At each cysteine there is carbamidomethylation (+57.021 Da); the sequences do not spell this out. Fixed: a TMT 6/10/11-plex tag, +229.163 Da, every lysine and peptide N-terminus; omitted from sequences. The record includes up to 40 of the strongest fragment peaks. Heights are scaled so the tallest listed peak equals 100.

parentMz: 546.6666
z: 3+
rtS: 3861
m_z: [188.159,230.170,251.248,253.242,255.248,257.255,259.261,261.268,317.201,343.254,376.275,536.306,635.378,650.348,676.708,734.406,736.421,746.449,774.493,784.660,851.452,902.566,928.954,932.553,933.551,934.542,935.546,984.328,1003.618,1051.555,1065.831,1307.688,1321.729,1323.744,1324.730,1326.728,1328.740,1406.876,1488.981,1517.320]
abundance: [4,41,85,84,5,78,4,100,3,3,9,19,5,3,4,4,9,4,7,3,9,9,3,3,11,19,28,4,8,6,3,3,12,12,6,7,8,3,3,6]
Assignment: KTVDTVCK
Confidence: 90%
Error: -0.7 ppm
Bonds covered: 6 of 7
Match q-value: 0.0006
Species: Mytilus galloprovincialis
Precursor neutral mass: 1636.978 Da
Residues the ladder does not order: T2-V3
Labelled peaks: 230.17 intact tag, 376.28 y1+, 536.31 y2+, 635.38 y3+, 736.42 y4+, 851.45 y5+, 902.57 b4+, 1003.62 b5+, 1051.56 y7+

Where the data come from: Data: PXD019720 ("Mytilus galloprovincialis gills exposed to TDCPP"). The sample was sourced from Mytilus galloprovincialis. Sample conditions: run type: fraction series; material: gills; mixed conditions: control, solvent control (acetone) and TDCPP 10 µg/L at 7 and 28 days; extract: high pH reversed-phase peptide fraction; fraction: fraction 6. Proteins were cut into peptides with trypsin. Note that the instrument was LTQ Orbitrap Elite.